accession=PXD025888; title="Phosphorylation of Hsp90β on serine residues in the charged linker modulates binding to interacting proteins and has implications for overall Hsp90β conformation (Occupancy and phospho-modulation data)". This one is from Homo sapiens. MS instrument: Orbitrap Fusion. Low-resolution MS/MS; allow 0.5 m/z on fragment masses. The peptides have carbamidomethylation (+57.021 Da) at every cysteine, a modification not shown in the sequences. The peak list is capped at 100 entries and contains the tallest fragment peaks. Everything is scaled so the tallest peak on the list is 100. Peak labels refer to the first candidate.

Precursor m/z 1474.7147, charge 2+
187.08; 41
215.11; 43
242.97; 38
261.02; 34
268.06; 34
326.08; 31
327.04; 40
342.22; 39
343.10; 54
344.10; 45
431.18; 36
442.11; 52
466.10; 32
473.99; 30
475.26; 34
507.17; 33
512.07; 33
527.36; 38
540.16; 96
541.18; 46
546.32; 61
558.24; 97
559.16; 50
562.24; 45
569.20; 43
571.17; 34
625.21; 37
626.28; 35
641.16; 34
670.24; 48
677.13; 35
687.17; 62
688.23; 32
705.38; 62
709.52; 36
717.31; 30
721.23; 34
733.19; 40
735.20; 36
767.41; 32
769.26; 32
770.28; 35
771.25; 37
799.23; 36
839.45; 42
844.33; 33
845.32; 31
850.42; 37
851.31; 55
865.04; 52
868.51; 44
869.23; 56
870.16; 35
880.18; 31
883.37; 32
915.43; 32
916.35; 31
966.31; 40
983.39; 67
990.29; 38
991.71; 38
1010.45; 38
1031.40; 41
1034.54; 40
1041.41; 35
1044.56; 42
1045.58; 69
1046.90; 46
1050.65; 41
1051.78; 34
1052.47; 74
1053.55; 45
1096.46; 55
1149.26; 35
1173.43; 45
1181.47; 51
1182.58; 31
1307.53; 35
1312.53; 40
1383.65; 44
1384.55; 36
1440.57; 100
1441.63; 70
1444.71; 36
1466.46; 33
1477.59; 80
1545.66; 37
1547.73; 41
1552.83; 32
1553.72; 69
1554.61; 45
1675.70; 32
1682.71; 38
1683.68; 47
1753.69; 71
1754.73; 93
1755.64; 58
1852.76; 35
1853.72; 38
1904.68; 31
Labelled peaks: 268.06 y2 +IK[+8.0142], 431.18 y3 +Y, 546.32 y4 +D, 844.33 y7 +QAV, 915.43 y8 +A, 1052.47 y9 +H, 1181.47 y10 +E, 1312.53 y11 +M, 1383.65 y12 +A, 1440.57 y13 +G, 1553.72 y14 +L, 1682.71 y15 +E, 1753.69 y16 +A, 1852.76 y17 +V, 215.11 b2 +DV, 343.10 b3 +Q, 558.24 b5 +NT, 705.38 b6 +F, 983.39 b8 +YD, 1096.46 b9 +I, 326.08 b3-NH3, 540.16 b5-H2O, 851.31 b7-NH3, 966.31 b8-NH3, 1547.73 b14-H2O, 187.08 a2, 541.18 b5-H2O 13C, 1053.55 y9 13C, 1182.58 y10 13C, 1384.55 y12 13C, 1441.63 y13 13C, 1554.61 y14 13C, 1683.68 y15 13C, 1754.73 y16 13C, 1853.72 y17 13C
Shortlist:
  DVQNTFYDIVAELGAMEHAQAVDYIK[+8.0142], probability 99%
Theoretical neutral mass: 2947.4153 Da
Intensity explained: 42%
Bonds covered: 19 of 25
From protein: NADPH--cytochrome P450 reductase (POR, P16435)
Species: Homo sapiens
Measured neutral mass: 2947.415 Da
Order taken from the database: D1-V2, N4-T5, Y7-D8, Q20-V22, I25-K26